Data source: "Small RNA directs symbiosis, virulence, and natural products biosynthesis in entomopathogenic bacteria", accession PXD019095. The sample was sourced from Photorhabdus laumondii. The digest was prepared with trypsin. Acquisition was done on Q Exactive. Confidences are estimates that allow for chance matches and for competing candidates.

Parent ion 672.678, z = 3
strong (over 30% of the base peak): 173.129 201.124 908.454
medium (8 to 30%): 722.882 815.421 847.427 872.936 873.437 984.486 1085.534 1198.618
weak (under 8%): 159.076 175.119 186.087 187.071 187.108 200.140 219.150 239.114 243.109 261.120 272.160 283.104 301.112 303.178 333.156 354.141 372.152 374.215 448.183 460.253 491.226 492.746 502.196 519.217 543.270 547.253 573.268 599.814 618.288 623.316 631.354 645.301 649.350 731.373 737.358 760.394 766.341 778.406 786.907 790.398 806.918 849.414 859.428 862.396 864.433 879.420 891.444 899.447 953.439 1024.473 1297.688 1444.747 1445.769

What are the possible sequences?
TVADGQFVLTHSEGSIAGAR
ID confidence: 0.99

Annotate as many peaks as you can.
internal AD-CO = 159.076; a2 = 173.129; y1 = 175.119; internal GQ = 186.087; internal AD = 187.071; b2 = 201.124; internal TH = 239.114; b3 = 272.160; internal DGQ = 301.112; y3 = 303.178; internal GQF = 333.156; internal HSE = 354.141; internal ADGQ = 372.152; y4 = 374.215; internal DGQF = 448.183; y10(2+) = 492.746; y11(2+) = 543.270; y12(2+) = 599.814; y7 = 631.354; y13(2+) = 649.350; y14(2+) = 722.882; y8 = 760.394; y15(2+) = 786.907; y16(2+) = 815.421; y9 = 847.427; y17(2+) = 872.936; y17(2+) 13C = 873.437; y18-H2O(2+) = 899.447; y18(2+) = 908.454; y10 = 984.486; y11 = 1085.534; y12 = 1198.618; y13 = 1297.688; y14 = 1444.747; y14 13C = 1445.769